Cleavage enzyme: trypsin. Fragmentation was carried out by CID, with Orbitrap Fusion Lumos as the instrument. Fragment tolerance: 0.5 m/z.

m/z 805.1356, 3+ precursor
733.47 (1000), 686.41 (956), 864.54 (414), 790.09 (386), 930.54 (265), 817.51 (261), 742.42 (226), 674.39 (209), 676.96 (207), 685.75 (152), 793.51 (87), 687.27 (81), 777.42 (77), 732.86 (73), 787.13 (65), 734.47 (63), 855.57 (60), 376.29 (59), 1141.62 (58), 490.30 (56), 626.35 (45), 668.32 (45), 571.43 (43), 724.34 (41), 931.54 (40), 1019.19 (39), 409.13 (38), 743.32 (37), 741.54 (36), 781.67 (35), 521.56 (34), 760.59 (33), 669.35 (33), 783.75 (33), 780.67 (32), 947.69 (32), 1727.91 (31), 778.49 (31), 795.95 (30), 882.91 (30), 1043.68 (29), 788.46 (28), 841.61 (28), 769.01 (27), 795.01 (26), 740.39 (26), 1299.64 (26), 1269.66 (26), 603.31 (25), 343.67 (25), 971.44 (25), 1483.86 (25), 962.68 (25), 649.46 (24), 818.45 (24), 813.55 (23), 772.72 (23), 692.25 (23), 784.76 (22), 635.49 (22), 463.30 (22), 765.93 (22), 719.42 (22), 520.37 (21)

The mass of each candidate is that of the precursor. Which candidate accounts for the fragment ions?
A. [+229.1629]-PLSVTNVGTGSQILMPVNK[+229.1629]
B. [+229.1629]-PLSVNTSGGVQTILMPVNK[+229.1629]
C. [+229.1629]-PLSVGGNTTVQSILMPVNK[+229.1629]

B
Ion types: b and y; matched: 13 for A, 17 for B and 13 for C.

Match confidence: firm
What each peak is: [(376.29, "y1 +K[+229.1629]"), (490.30, "y2 +N"), (686.41, "y4 +PV"), (343.67, "y4²⁺"), (817.51, "y5 +M"), (930.54, "y6 +L"), (1043.68, "y7 +I"), (787.13, "y13²⁺"), (626.35, "b4"), (740.39, "b5 +N"), (841.61, "b6 +T"), (1141.62, "b10"), (1269.66, "b11 +Q"), (635.49, "b11²⁺"), (685.75, "b12²⁺ +T"), (1483.86, "b13 +I"), (742.42, "b13²⁺"), (1727.91, "b15 +LM"), (864.54, "b15²⁺"), (962.68, "b17²⁺ +PV"), (676.96, "b12-H2O²⁺"), (733.47, "b13-H2O²⁺"), (790.09, "b14-H2O²⁺"), (855.57, "b15-H2O²⁺"), (687.27, "y4 M+1"), (818.45, "y5 M+1"), (931.54, "y6 M+1")]